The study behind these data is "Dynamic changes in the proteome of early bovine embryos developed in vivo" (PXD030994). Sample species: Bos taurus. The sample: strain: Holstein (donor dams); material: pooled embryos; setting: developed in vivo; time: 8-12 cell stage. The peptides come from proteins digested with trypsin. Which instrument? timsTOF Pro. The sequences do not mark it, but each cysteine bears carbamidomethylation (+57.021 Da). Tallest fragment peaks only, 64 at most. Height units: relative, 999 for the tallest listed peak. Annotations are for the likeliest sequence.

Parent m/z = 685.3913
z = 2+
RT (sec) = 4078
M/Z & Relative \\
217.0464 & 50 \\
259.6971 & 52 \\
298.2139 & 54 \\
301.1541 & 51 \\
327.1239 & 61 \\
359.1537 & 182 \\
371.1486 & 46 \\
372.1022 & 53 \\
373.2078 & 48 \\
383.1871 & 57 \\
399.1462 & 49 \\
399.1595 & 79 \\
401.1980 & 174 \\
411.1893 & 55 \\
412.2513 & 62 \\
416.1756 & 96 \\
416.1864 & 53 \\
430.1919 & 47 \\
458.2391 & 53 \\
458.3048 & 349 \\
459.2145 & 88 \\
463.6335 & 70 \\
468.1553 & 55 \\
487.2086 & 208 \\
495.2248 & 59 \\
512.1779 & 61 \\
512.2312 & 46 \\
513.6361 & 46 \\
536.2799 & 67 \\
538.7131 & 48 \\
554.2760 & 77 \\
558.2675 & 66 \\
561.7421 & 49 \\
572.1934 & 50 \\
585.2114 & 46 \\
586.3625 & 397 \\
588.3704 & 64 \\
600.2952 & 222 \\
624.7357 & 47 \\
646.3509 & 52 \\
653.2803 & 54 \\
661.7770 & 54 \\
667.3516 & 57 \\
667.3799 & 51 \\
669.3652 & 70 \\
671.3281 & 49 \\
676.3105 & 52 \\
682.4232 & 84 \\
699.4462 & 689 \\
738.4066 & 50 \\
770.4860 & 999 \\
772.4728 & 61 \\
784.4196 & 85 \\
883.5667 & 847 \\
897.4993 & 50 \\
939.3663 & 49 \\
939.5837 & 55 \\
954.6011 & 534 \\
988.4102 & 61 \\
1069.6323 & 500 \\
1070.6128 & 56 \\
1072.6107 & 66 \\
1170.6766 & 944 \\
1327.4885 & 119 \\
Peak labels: 770.4860: y7, 1170.6766: y11, 883.5667: y8, 699.4462: y6, 954.6011: y9, 1069.6323: y10, 586.3625: y5, 458.3048: y4, 600.2952: b6, 487.2086: b5, 401.1980: int. TDAL, 416.1756: b4, 459.2145: a5, 784.4196: b8, 682.4232: y6-NH3, 412.2513: int. LQAV, 399.1462: b4-NH3, 671.3281: b7
Proposed sequence: AQTDALALQAVLR, 99%
Mods: none | Theoretical neutral mass: 1368.7725 Da | Error: -3.3 ppm | Matched intensity: 70% | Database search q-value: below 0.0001 | Taxon: Bos taurus | Residues the ladder does not order: A1-Q2, A10-R13